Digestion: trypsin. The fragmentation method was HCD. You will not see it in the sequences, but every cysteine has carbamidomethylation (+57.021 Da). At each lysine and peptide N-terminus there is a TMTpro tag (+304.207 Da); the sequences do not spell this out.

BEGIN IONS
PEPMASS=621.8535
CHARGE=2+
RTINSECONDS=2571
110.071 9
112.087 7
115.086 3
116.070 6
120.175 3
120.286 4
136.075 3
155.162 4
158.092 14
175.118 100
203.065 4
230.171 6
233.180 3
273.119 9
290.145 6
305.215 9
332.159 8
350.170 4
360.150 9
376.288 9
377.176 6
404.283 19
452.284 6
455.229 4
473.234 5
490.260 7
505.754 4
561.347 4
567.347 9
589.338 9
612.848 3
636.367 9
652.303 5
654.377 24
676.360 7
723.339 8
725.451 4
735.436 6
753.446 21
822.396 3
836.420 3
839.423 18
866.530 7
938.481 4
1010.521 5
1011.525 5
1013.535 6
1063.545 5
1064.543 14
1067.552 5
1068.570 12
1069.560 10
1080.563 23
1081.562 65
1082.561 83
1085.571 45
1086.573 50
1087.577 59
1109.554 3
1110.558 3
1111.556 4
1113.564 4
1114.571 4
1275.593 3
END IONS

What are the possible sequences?
VYSVLSDR (0.99)

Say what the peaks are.
112.087 -> immonium R-NH3 | 136.075 -> immonium Y | 158.092 -> y1-NH3 | 175.118 -> y1 | 273.119 -> y2-NH3 | 290.145 -> y2 | 305.215 -> cleaved tag | 332.159 -> internal YSV-H2O | 350.170 -> internal YSV | 360.150 -> y3-NH3 | 376.288 -> a1 | 377.176 -> y3 | 404.283 -> b1 | 473.234 -> y4-NH3 | 490.260 -> y4 | 567.347 -> b2 | 612.848 -> parent-H2O^2 | 636.367 -> b3-H2O | 654.377 -> b3 | 676.360 -> y6 | 725.451 -> a4 | 735.436 -> b4-H2O | 753.446 -> b4 | 822.396 -> y7-NH3 | 839.423 -> y7 | 866.530 -> b5